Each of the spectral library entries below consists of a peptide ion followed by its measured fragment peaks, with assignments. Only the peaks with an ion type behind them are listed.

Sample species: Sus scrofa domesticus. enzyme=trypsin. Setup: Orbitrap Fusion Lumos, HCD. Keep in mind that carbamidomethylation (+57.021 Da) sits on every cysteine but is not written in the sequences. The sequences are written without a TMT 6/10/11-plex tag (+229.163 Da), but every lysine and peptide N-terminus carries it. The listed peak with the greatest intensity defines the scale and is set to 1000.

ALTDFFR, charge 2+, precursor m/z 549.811
1. 798.414: 73 y6
2. 777.434: 141 b5
3. 749.439: 94 a5
4. 685.330: 49 y5
5. 630.366: 1000 b4
6. 612.355: 42 b4-18
7. 584.283: 38 y4
8. 515.340: 156 b3
9. 497.329: 58 b3-18
10. 469.256: 559 y3
11. 452.229: 56 y3-17
12. 414.292: 260 b2
13. 386.297: 60 a2
14. 330.165: 34 int(LTD)
15. 322.187: 53 y2
16. 305.161: 156 y2-17
17. 301.207: 216 b1
18. 273.212: 99 a1
19. 230.170: 571 tag ion
20. 175.119: 441 y1
21. 158.092: 132 y1-17
22. 120.081: 526 imm F
Assignment confidence: 0.99

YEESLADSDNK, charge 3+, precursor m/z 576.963
1. 861.413: 103 y6-17
2. 851.433: 89 b5
3. 823.440: 89 a5
4. 807.406: 79 y5
5. 738.350: 473 b4
6. 720.340: 257 b4-18
7. 710.355: 170 a4
8. 692.378: 73 y4
9. 651.318: 377 b3
10. 623.324: 101 a3
11. 605.345: 95 y3
12. 522.277: 168 b2
13. 494.281: 59 a2
14. 490.318: 289 y2
15. 473.291: 48 y2-17
16. 393.233: 126 b1
17. 376.276: 338 y1
18. 230.170: 1000 tag ion
19. 136.075: 261 imm Y
Assignment confidence: 0.99

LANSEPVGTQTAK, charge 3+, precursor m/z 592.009
1. 940.528: 73 b7
2. 912.534: 57 a7
3. 841.461: 116 b6
4. 834.487: 138 y6
5. 816.476: 108 y6-18
6. 744.408: 1000 b5
7. 726.398: 85 b5-18
8. 716.413: 381 a5
9. 676.419: 105 y4
10. 659.393: 103 y4-17
11. 658.408: 56 y4-18
12. 615.366: 427 b4
13. 597.355: 176 b4-18
14. 587.371: 162 a4
15. 548.360: 486 y3
16. 530.350: 42 y3-18
17. 528.334: 428 b3
18. 500.339: 51 a3
19. 447.313: 493 y2
20. 414.291: 240 b2
21. 376.276: 824 y1
22. 343.254: 216 b1
23. 329.708: 45 y4-18(2+)
24. 315.259: 88 a1
25. 254.150: 74 int(PVG)
26. 230.170: 710 tag ion
27. 197.128: 89 int(PV)
28. 169.133: 282 int(PV-28)
Assignment confidence: 0.99

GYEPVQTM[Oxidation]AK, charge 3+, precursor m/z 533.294
1. 775.419: 99 b5
2. 747.424: 87 a5
3. 676.351: 135 b4
4. 631.398: 116 y4-64
5. 579.298: 668 b3
6. 577.323: 68 y3-17
7. 551.303: 131 a3
8. 530.351: 104 y3-64
9. 450.255: 209 b2
10. 447.313: 231 y2
11. 430.286: 322 y2-17
12. 422.260: 70 a2
13. 376.276: 578 y1
14. 287.191: 96 b1
15. 230.170: 1000 tag ion
16. 136.075: 59 imm Y
Assignment confidence: 0.99